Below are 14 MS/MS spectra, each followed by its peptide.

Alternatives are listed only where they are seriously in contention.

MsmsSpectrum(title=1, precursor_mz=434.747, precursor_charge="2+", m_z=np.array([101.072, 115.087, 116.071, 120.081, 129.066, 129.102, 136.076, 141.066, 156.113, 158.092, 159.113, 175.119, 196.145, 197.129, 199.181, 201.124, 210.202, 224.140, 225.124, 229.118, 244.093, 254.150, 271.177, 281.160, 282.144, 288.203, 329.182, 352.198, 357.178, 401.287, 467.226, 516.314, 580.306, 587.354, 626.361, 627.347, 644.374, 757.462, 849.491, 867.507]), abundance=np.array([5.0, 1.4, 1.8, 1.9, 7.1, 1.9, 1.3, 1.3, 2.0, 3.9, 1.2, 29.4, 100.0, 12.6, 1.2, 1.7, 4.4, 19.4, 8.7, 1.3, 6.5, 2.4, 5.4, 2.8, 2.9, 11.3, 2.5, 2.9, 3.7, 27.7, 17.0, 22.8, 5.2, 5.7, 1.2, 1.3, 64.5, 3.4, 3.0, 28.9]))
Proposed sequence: [Gln->pyro-Glu]-QLGADILR
Assignment confidence: 0.99
Next best: nothing close
Marked peaks:
y6: 644.374
y1: 175.119
y3: 401.287
y4: 516.314
a2: 197.129
y2: 288.203
b2: 225.124
GA internal: 129.066
GAD internal: 244.093
y5: 587.354
y2-NH3: 271.177
imm. Q: 101.072
y1-NH3: 158.092
LGAD internal: 357.178
y7: 757.462
b3: 282.144
a3: 254.150
DI-CO internal: 201.124
y6-NH3: 627.347
DI internal: 229.118
y6-H2O: 626.361

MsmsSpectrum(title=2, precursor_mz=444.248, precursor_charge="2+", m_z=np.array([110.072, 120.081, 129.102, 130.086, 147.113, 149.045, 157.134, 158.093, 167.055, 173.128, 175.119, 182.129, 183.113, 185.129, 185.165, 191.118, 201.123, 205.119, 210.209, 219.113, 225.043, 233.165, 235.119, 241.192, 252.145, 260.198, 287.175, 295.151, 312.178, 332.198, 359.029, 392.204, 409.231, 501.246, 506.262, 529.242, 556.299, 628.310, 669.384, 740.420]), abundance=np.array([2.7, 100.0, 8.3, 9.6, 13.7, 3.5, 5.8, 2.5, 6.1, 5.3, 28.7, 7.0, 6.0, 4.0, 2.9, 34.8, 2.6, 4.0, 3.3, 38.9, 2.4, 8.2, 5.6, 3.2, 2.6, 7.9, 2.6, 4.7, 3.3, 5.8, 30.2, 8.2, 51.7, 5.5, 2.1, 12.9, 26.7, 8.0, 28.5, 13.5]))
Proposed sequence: FALFPHR
Assignment confidence: 0.99
Next best: nothing close
Marked peaks:
imm. F: 120.081
y3: 409.231
b2: 219.113
a2: 191.118
y1: 175.119
y5: 669.384
y4: 556.299
y6: 740.420
y3-NH3: 392.204
b3: 332.198
AL-CO internal: 157.134
PH internal: 235.119
y2-NH3: 295.151
AL internal: 185.129
y2: 312.178
imm. H: 110.072
y1-NH3: 158.093

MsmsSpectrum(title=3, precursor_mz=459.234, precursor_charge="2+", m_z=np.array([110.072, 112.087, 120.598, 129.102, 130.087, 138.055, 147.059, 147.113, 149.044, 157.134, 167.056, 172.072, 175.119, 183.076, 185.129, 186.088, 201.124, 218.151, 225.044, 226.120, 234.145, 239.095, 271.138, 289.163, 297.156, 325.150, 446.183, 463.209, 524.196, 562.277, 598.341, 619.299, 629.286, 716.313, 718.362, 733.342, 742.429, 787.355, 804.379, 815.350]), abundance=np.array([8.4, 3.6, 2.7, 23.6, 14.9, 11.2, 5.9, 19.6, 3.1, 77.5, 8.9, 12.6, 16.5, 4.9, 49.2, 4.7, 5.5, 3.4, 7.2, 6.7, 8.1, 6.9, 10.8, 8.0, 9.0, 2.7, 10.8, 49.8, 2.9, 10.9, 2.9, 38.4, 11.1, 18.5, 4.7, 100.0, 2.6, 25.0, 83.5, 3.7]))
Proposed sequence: IANGVC[+71.0371]NR
Assignment confidence: 0.90
Next best: nothing close
Marked peaks:
y6: 733.342
y7: 804.379
a2: 157.134
y3: 463.209
b2: 185.129
y5: 619.299
y7-NH3: 787.355
y6-NH3: 716.313
y1: 175.119
NG internal: 172.072
y4: 562.277
y3-NH3: 446.183
NGV internal: 271.138
y2: 289.163
AN internal: 186.088
imm. R-NH3: 112.087

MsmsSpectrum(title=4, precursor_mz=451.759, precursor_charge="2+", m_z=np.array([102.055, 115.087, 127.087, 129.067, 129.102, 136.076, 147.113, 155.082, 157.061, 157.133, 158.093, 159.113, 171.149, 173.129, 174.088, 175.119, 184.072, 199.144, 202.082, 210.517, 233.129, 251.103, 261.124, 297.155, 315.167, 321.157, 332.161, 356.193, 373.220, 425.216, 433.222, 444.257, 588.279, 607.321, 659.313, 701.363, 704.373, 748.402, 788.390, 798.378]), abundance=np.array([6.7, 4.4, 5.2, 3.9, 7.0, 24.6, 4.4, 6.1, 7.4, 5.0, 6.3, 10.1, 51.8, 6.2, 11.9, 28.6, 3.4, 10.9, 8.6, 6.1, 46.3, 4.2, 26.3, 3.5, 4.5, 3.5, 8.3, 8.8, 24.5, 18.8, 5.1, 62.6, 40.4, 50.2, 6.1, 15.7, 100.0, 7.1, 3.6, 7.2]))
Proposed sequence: VVPYAPTR
Assignment confidence: 0.99
Next best: nothing close
Marked peaks:
y6: 704.373
y4: 444.257
a2: 171.149
y5: 607.321
PY-CO internal: 233.129
y1: 175.119
PY internal: 261.124
imm. Y: 136.076
y3: 373.220
b2: 199.144
y3-NH3: 356.193
PYA internal: 332.161
y1-NH3: 158.093

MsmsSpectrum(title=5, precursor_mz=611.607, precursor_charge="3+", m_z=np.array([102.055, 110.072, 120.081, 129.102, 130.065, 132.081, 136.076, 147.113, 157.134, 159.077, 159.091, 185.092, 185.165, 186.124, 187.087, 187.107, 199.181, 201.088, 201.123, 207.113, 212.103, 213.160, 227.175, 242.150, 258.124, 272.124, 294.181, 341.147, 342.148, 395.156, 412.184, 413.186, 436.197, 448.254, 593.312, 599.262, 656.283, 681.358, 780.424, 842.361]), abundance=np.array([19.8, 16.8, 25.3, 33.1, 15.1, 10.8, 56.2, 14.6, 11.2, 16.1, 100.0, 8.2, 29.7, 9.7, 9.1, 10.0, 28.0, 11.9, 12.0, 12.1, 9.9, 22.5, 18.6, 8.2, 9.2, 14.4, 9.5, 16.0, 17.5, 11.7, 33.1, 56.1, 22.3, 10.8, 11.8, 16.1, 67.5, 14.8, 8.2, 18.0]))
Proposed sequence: VLAWYDNEWGYSC[+71.0371]R
Assignment confidence: 0.90
Next best: nothing close
Marked peaks:
imm. W: 159.091
y5: 656.283
imm. Y: 136.076
a2: 185.165
b2: 213.160
y3: 436.197
imm. E: 102.055
y6: 842.361
y4: 599.262

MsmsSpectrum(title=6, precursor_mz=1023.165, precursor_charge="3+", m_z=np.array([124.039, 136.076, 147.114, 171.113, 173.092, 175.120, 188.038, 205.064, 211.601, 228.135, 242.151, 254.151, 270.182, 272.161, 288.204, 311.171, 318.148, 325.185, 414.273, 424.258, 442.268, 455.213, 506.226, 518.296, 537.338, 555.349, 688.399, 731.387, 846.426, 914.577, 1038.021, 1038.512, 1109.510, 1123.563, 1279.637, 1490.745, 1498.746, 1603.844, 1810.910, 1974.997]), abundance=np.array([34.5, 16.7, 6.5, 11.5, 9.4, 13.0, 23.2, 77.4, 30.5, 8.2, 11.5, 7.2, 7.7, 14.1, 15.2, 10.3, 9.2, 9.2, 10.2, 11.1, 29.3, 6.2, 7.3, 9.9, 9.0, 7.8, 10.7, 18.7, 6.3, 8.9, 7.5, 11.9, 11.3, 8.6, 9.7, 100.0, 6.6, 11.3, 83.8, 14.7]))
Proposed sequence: GM[+15.9949]IGGYDLGLTYPELDC[+71.0371]HMLIAVTELR
Assignment confidence: 0.90
Next best: nothing close
Marked peaks:
y15: 1810.910
b2: 205.064
imm. Y: 136.076
y2: 288.204
GLT internal: 272.161
y1: 175.120
y6: 688.399
b4-CH4SO: 311.171
y4: 518.296
b3: 318.148
y8: 914.577
IGG internal: 228.135
y17++: 1038.021
b3-CH4SO: 254.151
PELD internal: 455.213

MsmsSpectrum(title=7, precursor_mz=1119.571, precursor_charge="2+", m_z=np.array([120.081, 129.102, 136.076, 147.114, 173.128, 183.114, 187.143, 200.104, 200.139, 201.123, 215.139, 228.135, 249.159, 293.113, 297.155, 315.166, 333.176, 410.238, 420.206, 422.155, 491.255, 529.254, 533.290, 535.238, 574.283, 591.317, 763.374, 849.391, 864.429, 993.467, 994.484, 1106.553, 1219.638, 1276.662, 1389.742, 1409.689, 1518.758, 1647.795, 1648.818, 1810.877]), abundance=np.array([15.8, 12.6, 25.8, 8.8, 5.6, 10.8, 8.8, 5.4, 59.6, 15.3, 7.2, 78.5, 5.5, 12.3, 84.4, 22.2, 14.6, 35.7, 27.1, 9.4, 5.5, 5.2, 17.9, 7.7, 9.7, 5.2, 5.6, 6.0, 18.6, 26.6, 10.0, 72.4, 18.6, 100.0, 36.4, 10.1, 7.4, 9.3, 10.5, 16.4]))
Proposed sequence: NLSLYEELGILETTELSGEK
Assignment confidence: 0.99
Next best: nothing close
Marked peaks:
y12: 1276.662
b3-H2O: 297.155
b2: 228.135
y10: 1106.553
a2: 200.139
y13: 1389.742
b4-H2O: 410.238
y4: 420.206
y9: 993.467
imm. Y: 136.076
b3: 315.166
y11: 1219.638
y8: 864.429
y5: 533.290
y16: 1810.877
LS internal: 201.123
y3: 333.176
y1-H2O: 129.102
YE internal: 293.113
LS-H2O internal: 183.114
b5-NH3: 574.283
YEE internal: 422.155
y1: 147.114
LYEE internal: 535.238
b7: 849.391
LS-CO internal: 173.128
y7: 763.374
b5: 591.317

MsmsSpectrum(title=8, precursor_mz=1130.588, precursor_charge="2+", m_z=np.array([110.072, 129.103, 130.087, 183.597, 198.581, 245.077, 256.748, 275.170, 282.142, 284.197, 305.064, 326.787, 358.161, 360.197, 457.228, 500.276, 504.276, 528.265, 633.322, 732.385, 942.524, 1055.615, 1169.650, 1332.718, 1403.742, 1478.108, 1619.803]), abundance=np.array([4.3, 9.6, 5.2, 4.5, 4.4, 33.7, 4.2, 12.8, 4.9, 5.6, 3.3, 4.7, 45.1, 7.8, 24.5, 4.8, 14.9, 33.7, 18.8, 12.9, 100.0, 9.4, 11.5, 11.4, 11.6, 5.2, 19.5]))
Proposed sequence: DELVAISEAYNIPLVETQAGK
Assignment confidence: 0.99
Next best: nothing close
Marked peaks:
y9: 942.524
b3: 358.161
b2: 245.077
b5: 528.265
b4: 457.228
y15: 1619.803
y6: 633.322
y5: 504.276
y7: 732.385
y3: 275.170
y13: 1403.742
y11: 1169.650
y12: 1332.718
y1-H2O: 129.103
y10: 1055.615
LVA internal: 284.197
y1-NH3: 130.087

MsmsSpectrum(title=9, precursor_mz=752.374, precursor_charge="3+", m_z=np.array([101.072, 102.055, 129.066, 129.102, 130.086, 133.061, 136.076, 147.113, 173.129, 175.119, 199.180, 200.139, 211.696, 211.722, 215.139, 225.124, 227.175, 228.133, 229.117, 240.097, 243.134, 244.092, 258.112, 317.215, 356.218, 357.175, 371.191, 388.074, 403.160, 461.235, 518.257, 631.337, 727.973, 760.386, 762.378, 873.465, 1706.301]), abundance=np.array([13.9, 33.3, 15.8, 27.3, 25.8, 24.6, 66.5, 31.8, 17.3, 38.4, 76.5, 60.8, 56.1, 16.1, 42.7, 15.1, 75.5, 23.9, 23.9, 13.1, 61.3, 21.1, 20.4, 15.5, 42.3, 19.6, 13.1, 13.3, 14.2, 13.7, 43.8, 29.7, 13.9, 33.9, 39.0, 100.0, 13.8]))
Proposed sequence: EQYYSEIIDQIIELGQADK
Assignment confidence: 0.90
Next best: nothing close
Marked peaks:
y8: 873.465
imm. Y: 136.076
y5: 518.257
EII internal: 356.218
y7: 760.386
a1: 102.055
y1: 147.113
y6: 631.337
y1-H2O: 129.102
y1-NH3: 130.086
b2: 258.112
IDQ internal: 357.175
b3-H2O: 403.160
imm. Q: 101.072
y4: 461.235
b2-H2O: 240.097

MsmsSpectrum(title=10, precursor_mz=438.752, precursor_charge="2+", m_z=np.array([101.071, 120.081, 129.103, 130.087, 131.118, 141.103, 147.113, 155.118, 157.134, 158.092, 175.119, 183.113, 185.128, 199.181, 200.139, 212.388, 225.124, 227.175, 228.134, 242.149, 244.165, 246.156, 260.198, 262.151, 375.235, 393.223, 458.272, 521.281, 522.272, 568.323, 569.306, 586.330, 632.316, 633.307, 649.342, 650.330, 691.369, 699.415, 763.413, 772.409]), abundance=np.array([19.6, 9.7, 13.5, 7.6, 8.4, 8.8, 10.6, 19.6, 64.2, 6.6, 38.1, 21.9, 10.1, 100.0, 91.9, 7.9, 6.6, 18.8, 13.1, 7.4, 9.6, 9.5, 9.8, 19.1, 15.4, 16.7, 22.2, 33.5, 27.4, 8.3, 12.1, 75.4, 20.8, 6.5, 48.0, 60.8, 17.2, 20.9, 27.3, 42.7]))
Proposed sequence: ILQM[Oxidation]LSR
Assignment confidence: 0.99
Next best: nothing close
Marked peaks:
a2: 199.181
y5-CH4SO: 586.330
y5: 650.330
y1: 175.119
y4: 522.272
y6: 763.413
y4-CH4SO: 458.272
y6-CH4SO: 699.415
y5-H2O: 632.316
imm. Q: 101.071
y2: 262.151
b2: 227.175
y3: 375.235
y1-NH3: 158.092
y5-NH3: 633.307

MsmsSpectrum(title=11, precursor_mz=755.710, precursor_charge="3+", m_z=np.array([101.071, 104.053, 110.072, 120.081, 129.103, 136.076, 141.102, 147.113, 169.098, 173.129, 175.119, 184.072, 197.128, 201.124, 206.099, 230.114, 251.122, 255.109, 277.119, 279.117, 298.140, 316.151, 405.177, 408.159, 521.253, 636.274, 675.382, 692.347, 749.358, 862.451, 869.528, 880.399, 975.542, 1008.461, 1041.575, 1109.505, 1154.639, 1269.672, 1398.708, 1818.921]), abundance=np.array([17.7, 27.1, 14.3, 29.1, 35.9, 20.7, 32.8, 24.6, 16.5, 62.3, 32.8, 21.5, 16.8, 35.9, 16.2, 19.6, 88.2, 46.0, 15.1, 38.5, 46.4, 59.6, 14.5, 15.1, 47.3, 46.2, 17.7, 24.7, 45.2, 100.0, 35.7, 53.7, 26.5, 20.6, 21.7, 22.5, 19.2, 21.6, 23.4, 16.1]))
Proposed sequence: LSDMGYTVEDLGDIPINREK
Assignment confidence: 0.90
Next best: nothing close
Marked peaks:
a2: 173.129
b3: 316.151
b3-H2O: 298.140
b2: 201.124
y1-H2O: 129.103
y7: 869.528
imm. M: 104.053
y1: 147.113
y12: 1398.708
y9: 1041.575
y11: 1269.672
imm. Y: 136.076
y10: 1154.639
y16: 1818.921

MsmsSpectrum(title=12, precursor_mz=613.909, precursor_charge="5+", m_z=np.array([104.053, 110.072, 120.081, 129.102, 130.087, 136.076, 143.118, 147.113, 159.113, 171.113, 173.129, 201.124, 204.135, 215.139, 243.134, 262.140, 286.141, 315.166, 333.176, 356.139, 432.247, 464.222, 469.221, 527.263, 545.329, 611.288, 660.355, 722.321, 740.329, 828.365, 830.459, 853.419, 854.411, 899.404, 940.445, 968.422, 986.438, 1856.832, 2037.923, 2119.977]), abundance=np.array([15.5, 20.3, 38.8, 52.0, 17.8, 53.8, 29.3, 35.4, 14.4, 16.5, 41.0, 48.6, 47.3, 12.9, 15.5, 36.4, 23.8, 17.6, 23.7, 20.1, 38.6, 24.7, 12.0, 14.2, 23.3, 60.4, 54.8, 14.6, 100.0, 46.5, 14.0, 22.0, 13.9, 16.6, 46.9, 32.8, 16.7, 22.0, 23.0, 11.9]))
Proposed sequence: QEKPHTHYAGFTPEHNYVVAVDLGIDK
Assignment confidence: 0.90
Next best: nothing close
Marked peaks:
y6: 660.355
imm. Y: 136.076
y1-H2O: 129.102
imm. F: 120.081
y4: 432.247
y2: 262.140
y1: 147.113
AVD internal: 286.141
y5: 545.329
b17: 2037.923
b16-H2O: 1856.832
imm. H: 110.072
y1-NH3: 130.087
y8: 830.459
b18-NH3: 2119.977

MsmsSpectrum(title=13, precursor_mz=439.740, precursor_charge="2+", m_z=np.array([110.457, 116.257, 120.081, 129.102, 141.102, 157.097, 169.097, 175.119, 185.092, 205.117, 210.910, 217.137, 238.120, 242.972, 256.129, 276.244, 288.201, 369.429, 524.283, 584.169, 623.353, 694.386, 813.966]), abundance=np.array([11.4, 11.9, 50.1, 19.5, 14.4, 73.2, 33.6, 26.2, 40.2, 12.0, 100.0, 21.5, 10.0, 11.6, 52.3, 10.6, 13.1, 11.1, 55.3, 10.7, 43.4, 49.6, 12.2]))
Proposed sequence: SPAVTTFR
Assignment confidence: 0.99
Next best: nothing close
Marked peaks:
a2: 157.097
y4: 524.283
b3: 256.129
imm. F: 120.081
y6: 694.386
y5: 623.353
b2: 185.092
PA internal: 169.097
y1: 175.119
PA-CO internal: 141.102
b3-H2O: 238.120

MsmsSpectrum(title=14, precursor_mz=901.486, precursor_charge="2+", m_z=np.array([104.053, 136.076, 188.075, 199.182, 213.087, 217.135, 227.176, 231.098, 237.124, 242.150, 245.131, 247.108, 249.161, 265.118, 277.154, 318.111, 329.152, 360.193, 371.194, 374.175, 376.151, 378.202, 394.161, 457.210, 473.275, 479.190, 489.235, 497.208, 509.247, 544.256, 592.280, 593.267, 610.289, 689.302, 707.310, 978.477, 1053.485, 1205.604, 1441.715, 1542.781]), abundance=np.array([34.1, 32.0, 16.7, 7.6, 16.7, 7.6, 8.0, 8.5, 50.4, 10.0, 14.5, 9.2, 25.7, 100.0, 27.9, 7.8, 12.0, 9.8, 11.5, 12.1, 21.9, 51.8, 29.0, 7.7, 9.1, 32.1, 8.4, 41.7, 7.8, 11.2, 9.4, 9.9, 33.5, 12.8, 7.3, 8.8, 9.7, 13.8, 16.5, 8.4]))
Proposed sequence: IQELINLTNASESTIR
Assignment confidence: 0.90
Next best: nothing close
Marked peaks:
y11: 1205.604
b3: 371.194
b2: 242.150
y9: 978.477
y14-H2O: 1542.781

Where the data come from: The sample derives from Bacillus subtilis subsp. subtilis str. 168. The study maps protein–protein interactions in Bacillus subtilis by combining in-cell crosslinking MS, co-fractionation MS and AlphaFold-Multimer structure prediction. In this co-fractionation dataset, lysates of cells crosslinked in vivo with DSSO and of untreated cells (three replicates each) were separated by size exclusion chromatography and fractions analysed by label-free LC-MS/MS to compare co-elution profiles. Digested with trypsin. The instrument was Q Exactive.